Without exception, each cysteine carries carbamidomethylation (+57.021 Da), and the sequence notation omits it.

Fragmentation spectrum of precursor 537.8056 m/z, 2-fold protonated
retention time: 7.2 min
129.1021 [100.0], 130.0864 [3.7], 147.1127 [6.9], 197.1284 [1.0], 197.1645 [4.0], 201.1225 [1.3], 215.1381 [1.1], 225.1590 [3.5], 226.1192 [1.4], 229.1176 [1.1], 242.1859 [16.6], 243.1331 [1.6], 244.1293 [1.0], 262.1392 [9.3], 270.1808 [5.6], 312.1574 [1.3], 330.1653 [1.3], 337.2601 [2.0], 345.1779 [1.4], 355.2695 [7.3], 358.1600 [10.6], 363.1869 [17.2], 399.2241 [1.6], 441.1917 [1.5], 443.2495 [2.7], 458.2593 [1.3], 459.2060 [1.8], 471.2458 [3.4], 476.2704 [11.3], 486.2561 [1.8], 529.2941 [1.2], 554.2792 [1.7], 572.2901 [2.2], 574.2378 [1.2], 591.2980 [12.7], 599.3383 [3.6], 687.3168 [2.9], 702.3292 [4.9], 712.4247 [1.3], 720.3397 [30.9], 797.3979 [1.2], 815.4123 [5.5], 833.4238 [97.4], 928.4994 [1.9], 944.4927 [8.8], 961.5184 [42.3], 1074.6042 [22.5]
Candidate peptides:
1) LKIEDITDK | 0.99
PTMs: none | Molecular formula: C47H83N11O17 | Intensity explained: 94% | Cleavages seen: 8 of 8 | Residues the ladder does not order: none
Fragment annotation:
147.1127  y1
262.1392  y2
363.1869  y3
476.2704  y4
591.2980  y5
720.3397  y6
833.4238  y7
961.5184  y8
242.1859  b2
355.2695  b3
599.3383  b5
712.4247  b6
928.4994  b8
129.1021  y1-H2O
130.0864  y1-NH3
244.1293  y2-H2O
345.1779  y3-H2O
458.2593  y4-H2O
702.3292  y6-H2O
815.4123  y7-H2O
944.4927  y8-NH3
225.1590  b2-NH3
337.2601  b3-H2O
529.2941  parent-NH3^2+
1074.6042  parent
197.1284  int(IT-H2O)
201.1225  int(DI-CO)
215.1381  int(IT)
229.1176  int(DI)
243.1331  int(IE)
312.1574  int(DIT-H2O)
330.1653  int(DIT)
358.1600  int(IED)
459.2060  int(EDIT)
471.2458  int(IEDI)
486.2561  int(KIED)

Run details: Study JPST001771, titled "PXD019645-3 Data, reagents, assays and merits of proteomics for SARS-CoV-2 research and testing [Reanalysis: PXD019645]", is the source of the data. Recorded for this sample: material: cells. Proteolysis: trypsin. The spectra were recorded on Orbitrap Fusion Lumos.